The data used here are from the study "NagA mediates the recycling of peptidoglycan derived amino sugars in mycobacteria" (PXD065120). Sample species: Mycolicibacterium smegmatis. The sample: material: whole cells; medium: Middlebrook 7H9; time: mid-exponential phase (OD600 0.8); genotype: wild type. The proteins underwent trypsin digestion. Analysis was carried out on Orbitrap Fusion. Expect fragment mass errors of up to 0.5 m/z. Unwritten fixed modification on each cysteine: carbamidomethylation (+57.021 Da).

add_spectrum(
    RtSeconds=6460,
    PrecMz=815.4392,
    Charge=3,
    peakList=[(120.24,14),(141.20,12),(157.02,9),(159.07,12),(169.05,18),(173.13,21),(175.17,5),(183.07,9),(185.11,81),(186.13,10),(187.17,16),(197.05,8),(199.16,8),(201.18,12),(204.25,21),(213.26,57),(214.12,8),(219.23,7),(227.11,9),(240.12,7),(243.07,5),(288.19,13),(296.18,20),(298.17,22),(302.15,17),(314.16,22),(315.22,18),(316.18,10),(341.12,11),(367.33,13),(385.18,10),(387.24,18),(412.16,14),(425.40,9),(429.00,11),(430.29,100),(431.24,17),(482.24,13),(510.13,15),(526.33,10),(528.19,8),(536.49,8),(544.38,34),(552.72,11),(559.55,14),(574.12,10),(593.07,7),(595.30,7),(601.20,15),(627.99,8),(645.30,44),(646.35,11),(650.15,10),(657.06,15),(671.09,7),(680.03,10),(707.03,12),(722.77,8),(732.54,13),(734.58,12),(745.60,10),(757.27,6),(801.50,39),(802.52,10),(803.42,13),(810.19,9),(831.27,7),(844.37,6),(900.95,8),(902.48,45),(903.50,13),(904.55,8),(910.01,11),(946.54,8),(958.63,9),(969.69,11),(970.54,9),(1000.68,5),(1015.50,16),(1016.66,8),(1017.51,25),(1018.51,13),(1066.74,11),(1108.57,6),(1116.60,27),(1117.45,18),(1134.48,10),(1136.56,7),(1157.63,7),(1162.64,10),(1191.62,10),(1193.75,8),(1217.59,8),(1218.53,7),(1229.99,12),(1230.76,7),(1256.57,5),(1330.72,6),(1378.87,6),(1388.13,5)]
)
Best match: LVTVDVADRFLEALTGVTNPEGK
ID confidence: secure, 99%
Alternative assignments: none
Modifications: none
Chemical formula: C108H178N28O36
Error: -0.0 ppm
Bonds covered: 12 of 22
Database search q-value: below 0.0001
Organism: Mycolicibacterium smegmatis
Order not fixed by the main ion series: L1-V2, V4-D5, V6-R9, F10-E12, G16-V17, P20-E21, G22-K23
Assigned peaks: 430.29: y4; 185.11: a2; 213.26: b2; 902.48: y9; 645.30: y6; 801.50: y8; 544.38: y5; 1116.60: b10 or y21(2+); 314.16: b3; 204.25: y2; 296.18: b3-H2O; 431.24: y4+i; 187.17: y2-NH3; 1015.50: y10; 412.16: y4-H2O; 120.24: immonium F; 903.50: y9+i; 969.69: b9; 646.35: y6+i; 680.03: b12(2+); 802.52: y8+i; 526.33: y5-H2O; 528.19: b5; 671.09: b12-H2O(2+)